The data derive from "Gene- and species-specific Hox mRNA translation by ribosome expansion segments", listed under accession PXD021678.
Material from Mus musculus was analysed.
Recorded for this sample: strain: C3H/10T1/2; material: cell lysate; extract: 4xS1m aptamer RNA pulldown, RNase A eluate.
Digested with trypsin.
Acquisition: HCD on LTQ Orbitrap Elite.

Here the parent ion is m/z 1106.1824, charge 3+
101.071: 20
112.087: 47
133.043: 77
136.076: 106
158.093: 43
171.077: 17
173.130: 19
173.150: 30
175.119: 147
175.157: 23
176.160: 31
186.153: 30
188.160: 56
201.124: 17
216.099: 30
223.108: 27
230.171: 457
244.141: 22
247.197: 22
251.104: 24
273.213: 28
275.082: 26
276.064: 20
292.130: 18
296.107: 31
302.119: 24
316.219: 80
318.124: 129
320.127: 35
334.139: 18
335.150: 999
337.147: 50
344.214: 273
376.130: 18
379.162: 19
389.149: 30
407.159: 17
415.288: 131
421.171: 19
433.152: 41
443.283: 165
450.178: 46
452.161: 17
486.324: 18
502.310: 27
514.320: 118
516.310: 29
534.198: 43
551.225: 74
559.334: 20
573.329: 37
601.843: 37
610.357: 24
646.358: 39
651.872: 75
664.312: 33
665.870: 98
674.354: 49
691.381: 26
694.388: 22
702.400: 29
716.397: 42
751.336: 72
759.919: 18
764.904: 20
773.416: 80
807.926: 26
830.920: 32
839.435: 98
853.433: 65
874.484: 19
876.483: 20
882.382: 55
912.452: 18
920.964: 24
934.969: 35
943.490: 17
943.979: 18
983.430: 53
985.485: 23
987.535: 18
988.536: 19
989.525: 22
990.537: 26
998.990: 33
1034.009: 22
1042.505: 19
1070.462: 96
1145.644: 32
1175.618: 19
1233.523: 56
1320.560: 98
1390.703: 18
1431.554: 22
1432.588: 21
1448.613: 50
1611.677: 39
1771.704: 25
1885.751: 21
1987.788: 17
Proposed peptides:
1) (tmt)-NVAC(cam)K(tmt)NGQTNC(cam)YQSYSTMSITDC(cam)R	very high
Modifications: a TMT 6/10/11-plex tag on the N-terminus, carbamidomethylation on C4, a TMT 6/10/11-plex tag on K5, carbamidomethylation on C11 and carbamidomethylation on C23; Elemental formula: C129[13C]8H220N38[15N]2O47S4; Matched intensity: 80%; Backbone bonds with an ion: 23 of 23; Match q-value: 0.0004; Neutral mass: 3315.525 Da; Residues the ladder does not order: none
Assignments: 175.119 y1; 335.150 y2; 450.178 y3; 551.225 y4; 664.312 y5; 751.336 y6; 882.382 y7; 983.430 y8; 1070.462 y9; 1233.523 y10; 1320.560 y11; 1448.613 y12; 1611.677 y13; 1771.704 y14; 1885.751 y15; 344.214 b1; 443.283 b2; 514.320 b3; 674.354 b4; 516.310 b5++; 1145.644 b6; 573.329 b6++; 601.843 b7++; 665.870 b8++; 716.397 b9++; 773.416 b10++; 853.433 b11++; 934.969 b12++; 998.990 b13++; 1042.505 b14++; 158.093 y1-NH3; 318.124 y2-NH3; 433.152 y3-NH3; 534.198 y4-NH3; 764.904 b10-NH3++; 1034.009 b14-NH3++; 316.219 a1; 415.288 a2; 486.324 a3; 646.358 a4; 173.130 int(SI-CO); 201.124 int(SI); 216.099 int(TN); 223.108 int(SY-CO); 251.104 int(SY); 275.082 int(NC(cam)); 276.064 int(DC(cam)); 292.130 int(YQ); 302.119 int(STM-H2O); 320.127 int(STM); 376.130 int(TNC(cam)); 379.162 int(YQS); 407.159 int(STMS); 452.161 int(C(cam)YQ); 101.071 imm Q; 112.087 imm R-NH3; 133.043 imm C(cam); 136.076 imm Y; 230.171 intact tag